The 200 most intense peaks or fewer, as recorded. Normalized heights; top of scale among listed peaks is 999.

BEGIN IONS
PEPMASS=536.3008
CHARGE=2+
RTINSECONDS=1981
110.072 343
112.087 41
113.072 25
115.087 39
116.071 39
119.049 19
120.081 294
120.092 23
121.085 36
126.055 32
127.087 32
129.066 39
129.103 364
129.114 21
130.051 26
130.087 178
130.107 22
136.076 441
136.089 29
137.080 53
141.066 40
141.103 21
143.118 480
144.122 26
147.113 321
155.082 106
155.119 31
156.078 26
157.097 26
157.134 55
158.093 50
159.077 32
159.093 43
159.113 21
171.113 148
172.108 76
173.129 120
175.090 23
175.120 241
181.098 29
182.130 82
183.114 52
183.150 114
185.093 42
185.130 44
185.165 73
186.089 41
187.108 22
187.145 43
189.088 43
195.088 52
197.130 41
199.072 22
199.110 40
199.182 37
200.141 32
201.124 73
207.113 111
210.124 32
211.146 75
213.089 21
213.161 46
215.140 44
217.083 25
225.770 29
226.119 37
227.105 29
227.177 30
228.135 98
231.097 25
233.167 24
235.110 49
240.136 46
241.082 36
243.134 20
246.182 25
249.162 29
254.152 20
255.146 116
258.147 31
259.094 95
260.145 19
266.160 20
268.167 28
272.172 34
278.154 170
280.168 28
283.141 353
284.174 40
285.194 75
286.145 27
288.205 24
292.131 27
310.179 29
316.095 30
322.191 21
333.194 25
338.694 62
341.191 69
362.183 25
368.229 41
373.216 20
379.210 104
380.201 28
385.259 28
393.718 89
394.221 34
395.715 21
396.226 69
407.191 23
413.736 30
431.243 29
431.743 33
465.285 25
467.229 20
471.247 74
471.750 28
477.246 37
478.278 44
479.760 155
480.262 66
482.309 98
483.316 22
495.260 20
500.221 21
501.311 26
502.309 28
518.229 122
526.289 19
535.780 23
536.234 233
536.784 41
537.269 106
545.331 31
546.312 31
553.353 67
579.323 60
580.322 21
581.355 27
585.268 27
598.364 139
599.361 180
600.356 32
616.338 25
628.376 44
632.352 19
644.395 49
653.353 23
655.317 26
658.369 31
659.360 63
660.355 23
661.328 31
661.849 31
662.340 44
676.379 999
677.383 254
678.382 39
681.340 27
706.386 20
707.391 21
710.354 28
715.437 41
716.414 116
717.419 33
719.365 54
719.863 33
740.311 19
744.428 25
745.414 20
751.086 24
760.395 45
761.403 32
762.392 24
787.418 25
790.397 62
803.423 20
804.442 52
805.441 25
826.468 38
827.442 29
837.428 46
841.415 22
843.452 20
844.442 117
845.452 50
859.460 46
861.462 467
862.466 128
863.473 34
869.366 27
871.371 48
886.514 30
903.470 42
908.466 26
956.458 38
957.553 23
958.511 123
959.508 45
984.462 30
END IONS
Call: LPGQPTVGFR (99%)
Modifications: none; Molecular formula: C49H78N14O13; Theoretical neutral mass: 1070.5873 Da; Precursor mass error: -0.2 ppm; Share of listed intensity explained: 35%; Protein match: Carboxypeptidase (CFC21_057008, A0A9R1GIN8); Location: 34-43; Taxon: Triticum aestivum; Neutral mass: 1070.587 Da; Residues whose order the peaks leave open: none
Interpreted peaks:
- 112.087: immonium R-NH3
- 120.081: immonium F
- 121.085: immonium F 13C
- 129.114: immonium R
- 158.093: y(1)-NH3
- 175.120: y(1)
- 183.150: a(2)
- 211.146: b(2)
- 240.136: int(TVG-H2O)
- 258.147: int(TVG)
- 268.167: b(3)
- 283.141: int(PGQ)
- 322.191: y(2)
- 338.694: y(6)++
- 362.183: y(3)-NH3
- 368.229: a(4)
- 379.210: y(3)
- 393.718: y(7)-H2O++
- 394.221: y(7)-H2O++ 13C
- 396.226: b(4)
- 471.247: y(9)-NH3++
- 471.750: y(9)-NH3++ 13C
- 478.278: y(4)
- 479.760: y(9)++
- 480.262: y(9)++ 13C
- 579.323: y(5)
- 580.322: y(5) 13C
- 658.369: y(6)-H2O
- 659.360: y(6)-NH3
- 676.379: y(6)
- 677.383: y(6) 13C
- 678.382: y(6) 13C2
- 787.418: y(7)-NH3
- 804.442: y(7)
- 805.441: y(7) 13C
- 843.452: y(8)-H2O
- 844.442: y(8)-NH3
- 845.452: y(8)-NH3 13C
- 861.462: y(8)
- 862.466: y(8) 13C
- 863.473: y(8) 13C2
- 958.511: y(9)
- 959.508: y(9) 13C

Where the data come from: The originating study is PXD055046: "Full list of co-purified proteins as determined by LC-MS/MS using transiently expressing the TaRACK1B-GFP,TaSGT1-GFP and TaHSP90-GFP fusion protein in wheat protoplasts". Sample source (organism): Triticum aestivum. GFP-tagged wheat proteins TaRACK1B, TaSGT1 and TaHSP90 were transiently expressed in wheat protoplasts and immunoprecipitated to identify their co-purifying interacting proteins by LC-MS/MS. Each run holds the pull-down of one bait protein. Sample conditions: material: protoplasts; genotype: transient expression of TaSGT1-GFP; treatment: bait TaSGT1-GFP; time: 16 h after transfection; extract: immunoprecipitation eluate. Cleaved with trypsin. The technique used to fragment the peptides was HCD.